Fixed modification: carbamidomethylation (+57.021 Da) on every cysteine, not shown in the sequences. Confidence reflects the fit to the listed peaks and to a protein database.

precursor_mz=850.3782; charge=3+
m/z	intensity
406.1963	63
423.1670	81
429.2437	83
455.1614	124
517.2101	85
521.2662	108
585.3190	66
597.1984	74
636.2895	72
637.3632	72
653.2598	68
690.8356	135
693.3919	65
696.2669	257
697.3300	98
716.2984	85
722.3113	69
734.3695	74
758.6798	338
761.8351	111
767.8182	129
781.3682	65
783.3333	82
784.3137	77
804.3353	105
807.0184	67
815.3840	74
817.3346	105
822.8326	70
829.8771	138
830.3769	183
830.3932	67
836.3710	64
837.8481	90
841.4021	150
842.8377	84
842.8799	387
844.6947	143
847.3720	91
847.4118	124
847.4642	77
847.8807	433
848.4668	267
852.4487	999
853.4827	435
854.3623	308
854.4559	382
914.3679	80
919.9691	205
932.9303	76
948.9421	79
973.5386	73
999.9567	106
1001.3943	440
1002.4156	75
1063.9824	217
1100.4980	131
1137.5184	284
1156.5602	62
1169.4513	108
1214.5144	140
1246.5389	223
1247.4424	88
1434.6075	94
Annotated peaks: 637.36 -> y6, 690.84 -> y12²⁺, 948.94 -> y16²⁺, 1063.98 -> y18²⁺, 1137.52 -> y19²⁺, 758.68 -> y19³⁺, 423.17 -> b4, 653.26 -> b6, 1169.45 -> b10, 844.69 -> precursor-NH3³⁺
ID: SGMFETTDYHPQDHHEVPTHAL - tentative

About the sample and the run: Biological source: Arabidopsis thaliana. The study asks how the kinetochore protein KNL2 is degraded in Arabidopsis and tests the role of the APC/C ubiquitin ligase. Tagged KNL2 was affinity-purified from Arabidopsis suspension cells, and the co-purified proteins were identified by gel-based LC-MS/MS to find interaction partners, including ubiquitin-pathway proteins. Digestion was done with trypsin. Instrument for these spectra: maXis.